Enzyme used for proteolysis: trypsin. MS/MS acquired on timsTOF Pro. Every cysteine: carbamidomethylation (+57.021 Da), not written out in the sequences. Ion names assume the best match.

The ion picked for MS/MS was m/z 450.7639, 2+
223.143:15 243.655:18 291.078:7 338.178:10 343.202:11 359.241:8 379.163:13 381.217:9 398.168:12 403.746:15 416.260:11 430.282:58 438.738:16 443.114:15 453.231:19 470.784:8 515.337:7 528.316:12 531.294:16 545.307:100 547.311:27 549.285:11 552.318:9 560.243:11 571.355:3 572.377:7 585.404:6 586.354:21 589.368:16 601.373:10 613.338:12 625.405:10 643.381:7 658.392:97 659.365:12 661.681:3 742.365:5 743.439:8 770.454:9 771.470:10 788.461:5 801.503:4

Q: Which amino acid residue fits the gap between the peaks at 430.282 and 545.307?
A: A difference of 115.025 is observed; it matches aspartate (D), residue mass 115.027.

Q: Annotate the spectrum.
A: 359.241 y3 +AIR, 430.282 y4 +A, 545.307 y5 +D, 658.392 y6 +I, 771.470 y7 +L, 453.231 b4-H2O

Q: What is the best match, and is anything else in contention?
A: ELIDAAIR (near certain)

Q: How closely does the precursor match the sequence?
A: The calculated m/z comes out at 450.7611, for an error of +6.2 ppm.

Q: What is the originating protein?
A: HTH-type transcriptional regulator BetI (betI, Q57EH9), residues 13 to 20.